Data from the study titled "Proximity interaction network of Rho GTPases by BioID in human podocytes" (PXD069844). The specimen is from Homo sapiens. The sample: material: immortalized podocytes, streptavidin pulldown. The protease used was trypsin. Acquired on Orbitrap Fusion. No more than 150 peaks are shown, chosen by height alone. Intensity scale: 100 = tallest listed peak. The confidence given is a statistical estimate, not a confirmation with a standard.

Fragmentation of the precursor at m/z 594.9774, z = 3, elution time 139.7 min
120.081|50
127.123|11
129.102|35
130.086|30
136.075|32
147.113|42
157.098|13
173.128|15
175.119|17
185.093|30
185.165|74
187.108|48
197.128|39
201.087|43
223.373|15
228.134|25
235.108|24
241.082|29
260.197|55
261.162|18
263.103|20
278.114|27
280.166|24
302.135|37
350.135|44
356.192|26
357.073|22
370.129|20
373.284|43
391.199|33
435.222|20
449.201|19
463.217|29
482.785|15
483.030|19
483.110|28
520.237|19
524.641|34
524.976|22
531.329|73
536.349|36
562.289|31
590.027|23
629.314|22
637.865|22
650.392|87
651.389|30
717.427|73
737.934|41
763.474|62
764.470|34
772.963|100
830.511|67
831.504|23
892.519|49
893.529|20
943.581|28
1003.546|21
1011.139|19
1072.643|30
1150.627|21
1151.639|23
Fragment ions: 147.113 = y1, 260.197 = y2, 373.284 = y3, 536.349 = y4, 650.392 = y5, 763.474 = y6, 892.519 = y7, 187.108 = b2, 302.135 = b3, 449.201 = b4, 562.289 = b5, 129.102 = y1-H2O, 130.086 = y1-NH3, 1003.546 = y8-H2O, 350.135 = SDF internal, 391.199 = INY internal, 463.217 = SDFL internal, 120.081 = Imm-F, 136.075 = Imm-Y, 651.389 = y5 iso1, 893.529 = y7 iso1
Shortlist:
1. VSDFLAEEEINYILK	99%
Modified residues: none
Calculated monoisotopic mass: 1781.9087 Da
Bond coverage: 11 of 14
From protein: Protein FAM83B (FAM83B, Q5T0W9)
Protein's organism: Homo sapiens
Measured neutral mass: 1781.910 Da